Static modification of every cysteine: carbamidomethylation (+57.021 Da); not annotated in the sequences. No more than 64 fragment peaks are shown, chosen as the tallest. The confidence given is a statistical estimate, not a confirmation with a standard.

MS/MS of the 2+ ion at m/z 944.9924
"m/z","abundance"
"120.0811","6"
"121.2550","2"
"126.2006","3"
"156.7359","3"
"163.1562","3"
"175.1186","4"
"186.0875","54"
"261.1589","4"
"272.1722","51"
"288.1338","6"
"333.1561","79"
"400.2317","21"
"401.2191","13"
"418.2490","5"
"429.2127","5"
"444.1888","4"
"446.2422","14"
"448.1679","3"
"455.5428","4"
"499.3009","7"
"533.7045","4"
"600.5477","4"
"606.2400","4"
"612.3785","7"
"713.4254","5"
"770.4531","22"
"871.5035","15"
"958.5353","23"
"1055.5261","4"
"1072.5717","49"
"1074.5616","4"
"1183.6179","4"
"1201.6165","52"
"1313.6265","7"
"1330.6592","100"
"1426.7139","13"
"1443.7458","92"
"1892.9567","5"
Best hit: ANFILEENSTGTIVQPR
Estimated probability: 99%
Competing matches: none
PTMs: none; Molecular formula: C82H133N23O28; Calculated mass: 1887.9690 Da; Error: +0.6 ppm; Explained intensity: 90%; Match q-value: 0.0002; Neutral mass: 1887.970 Da
Assigned peaks: y1+ +R (175.1186) | y2+ +P (272.1722) | y3+ +Q (400.2317) | y4+ +V (499.3009) | y5+ +I (612.3785) | y6+ +T (713.4254) | y7+ +G (770.4531) | y8+ +T (871.5035) | y9+ +S (958.5353) | y10+ +N (1072.5717) | y11+ +E (1201.6165) | y12+ +E (1330.6592) | y13+ +L (1443.7458) | b2+ +AN (186.0875) | b3+ +F (333.1561) | b4+ +I (446.2422) | y11-H2O+ (1183.6179) | y12-NH3+ (1313.6265) | y13-NH3+ (1426.7139) | b4-NH3+ (429.2127) | FI internal (261.1589) | F immonium (120.0811)

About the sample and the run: Species listed for the study: Spodoptera frugiperda and Trichoplusia ni. Digestion: trypsin. Fragment m/z values are singly charged equivalents where a charge could be assigned, and as recorded otherwise.